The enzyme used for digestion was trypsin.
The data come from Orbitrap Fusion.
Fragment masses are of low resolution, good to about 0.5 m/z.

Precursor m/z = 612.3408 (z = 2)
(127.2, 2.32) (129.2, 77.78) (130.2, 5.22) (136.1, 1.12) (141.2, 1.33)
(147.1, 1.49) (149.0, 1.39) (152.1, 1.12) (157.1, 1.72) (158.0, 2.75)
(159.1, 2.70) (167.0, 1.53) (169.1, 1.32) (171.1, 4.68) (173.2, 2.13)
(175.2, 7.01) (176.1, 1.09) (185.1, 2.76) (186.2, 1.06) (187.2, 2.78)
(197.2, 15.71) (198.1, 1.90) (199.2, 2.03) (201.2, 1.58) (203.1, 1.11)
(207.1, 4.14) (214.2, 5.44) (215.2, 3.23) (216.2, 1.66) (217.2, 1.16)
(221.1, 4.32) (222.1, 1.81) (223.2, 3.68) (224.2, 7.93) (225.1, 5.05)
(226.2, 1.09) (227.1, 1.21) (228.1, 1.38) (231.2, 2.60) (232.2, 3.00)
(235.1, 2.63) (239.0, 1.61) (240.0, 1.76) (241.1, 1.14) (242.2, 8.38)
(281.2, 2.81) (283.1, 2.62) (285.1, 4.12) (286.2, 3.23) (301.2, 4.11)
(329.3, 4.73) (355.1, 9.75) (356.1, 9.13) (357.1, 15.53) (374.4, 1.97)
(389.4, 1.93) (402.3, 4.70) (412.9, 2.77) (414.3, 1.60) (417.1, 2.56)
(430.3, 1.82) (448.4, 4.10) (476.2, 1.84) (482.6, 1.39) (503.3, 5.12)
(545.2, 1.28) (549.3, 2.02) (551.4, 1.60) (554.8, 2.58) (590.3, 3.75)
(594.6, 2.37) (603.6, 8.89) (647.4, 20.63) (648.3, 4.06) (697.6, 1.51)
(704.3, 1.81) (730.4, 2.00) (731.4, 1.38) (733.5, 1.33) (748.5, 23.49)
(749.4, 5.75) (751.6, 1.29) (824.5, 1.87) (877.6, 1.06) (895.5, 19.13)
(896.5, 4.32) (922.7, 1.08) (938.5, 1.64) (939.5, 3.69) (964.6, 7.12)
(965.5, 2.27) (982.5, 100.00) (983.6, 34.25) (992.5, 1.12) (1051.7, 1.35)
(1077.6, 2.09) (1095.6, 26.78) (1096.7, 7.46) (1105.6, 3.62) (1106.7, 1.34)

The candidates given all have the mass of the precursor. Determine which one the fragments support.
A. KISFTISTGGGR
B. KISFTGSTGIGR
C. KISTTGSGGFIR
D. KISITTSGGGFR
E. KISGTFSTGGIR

B fits best. Ion matches (b and y): 14 for A, 16 for B, 9 for C, 8 for D and 10 for E.

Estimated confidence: 99%
Interpreted peaks: 158.0 y1-NH3 | 175.2 y1 | 224.2 b2-H2O | 232.2 y2 | 242.2 b2 | 301.2 a3 | 329.3 b3 | 402.3 y4 | 503.3 y5 | 549.3 a5 | 590.3 y6 | 603.6 p-H2O 2+ | 647.4 y7 | 648.3 y7 isotope | 748.5 y8 | 749.4 y8 isotope | 895.5 y9 | 896.5 y9 isotope | 982.5 y10 | 983.6 y10 isotope | 1077.6 y11-H2O | 1095.6 y11 | 1096.7 y11 isotope